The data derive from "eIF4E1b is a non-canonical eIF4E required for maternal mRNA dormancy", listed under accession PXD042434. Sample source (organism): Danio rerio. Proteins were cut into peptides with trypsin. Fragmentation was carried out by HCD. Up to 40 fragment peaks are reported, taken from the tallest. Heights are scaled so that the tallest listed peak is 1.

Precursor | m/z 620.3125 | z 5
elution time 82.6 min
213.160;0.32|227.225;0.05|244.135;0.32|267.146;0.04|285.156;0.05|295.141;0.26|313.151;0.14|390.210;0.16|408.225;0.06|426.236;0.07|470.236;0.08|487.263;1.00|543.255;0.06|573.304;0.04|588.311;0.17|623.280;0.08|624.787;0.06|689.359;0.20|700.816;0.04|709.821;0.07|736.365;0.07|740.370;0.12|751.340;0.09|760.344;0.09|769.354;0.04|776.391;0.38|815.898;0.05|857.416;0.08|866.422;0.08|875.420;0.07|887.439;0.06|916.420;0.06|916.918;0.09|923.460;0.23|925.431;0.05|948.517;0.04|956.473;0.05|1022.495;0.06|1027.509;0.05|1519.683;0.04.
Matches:
- VILN(deam)DAAHLPHDYSTTPGGTLFSTTPGGTR, probability 80%
- something unlisted, probability 20%
What each peak is:
390.210: y4
487.263: y5
244.135: y5^2+
588.311: y6
689.359: y7
776.391: y8
923.460: y9
213.160: b2
948.517: b9
875.420: b16^2+
470.236: y5-NH3
815.898: b15-H2O^2+
866.422: b16-H2O^2+
1022.495: b20-H2O^2+
313.151: int(TPGG)
426.236: int(PGGTL)
573.304: int(PGGTLF)